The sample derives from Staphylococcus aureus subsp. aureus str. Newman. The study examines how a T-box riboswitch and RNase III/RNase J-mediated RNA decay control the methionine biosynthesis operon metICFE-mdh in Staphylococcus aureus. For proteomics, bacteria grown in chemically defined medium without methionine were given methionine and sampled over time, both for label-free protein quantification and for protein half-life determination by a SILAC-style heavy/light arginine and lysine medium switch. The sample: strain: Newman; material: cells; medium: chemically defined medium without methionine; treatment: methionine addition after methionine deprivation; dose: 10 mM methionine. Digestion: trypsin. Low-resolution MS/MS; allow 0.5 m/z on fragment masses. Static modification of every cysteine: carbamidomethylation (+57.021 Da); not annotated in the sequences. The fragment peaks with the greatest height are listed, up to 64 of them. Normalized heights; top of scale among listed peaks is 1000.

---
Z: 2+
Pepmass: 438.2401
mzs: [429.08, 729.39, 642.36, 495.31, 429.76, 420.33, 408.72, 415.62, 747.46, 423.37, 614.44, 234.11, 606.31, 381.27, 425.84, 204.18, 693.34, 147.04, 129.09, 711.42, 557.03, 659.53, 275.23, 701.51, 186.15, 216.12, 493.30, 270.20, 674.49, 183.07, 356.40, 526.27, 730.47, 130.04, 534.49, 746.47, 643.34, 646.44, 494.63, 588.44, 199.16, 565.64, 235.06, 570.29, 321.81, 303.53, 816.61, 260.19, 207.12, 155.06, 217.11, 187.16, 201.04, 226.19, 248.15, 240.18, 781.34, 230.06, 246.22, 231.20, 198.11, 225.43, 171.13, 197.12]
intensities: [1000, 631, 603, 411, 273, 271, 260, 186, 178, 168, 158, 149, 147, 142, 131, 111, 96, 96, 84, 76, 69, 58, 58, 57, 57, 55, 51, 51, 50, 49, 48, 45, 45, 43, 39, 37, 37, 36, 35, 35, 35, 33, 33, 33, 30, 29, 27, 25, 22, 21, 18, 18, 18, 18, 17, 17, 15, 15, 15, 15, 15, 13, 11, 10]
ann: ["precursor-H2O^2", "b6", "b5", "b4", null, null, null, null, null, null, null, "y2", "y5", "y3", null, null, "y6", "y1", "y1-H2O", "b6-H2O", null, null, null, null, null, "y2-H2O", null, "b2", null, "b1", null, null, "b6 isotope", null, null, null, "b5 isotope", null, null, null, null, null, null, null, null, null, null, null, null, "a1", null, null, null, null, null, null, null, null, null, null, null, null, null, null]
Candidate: (+26.02)-RSPQFSK 85%; or other 15%
Modifications: an acetaldehyde adduct on the N-terminus
Precursor error: -0.5 ppm
Matched intensity: 56%
Bonds covered: 5 of 6
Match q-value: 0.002
Neutral mass: 874.466 Da
Order not fixed by the main ion series: P3-Q4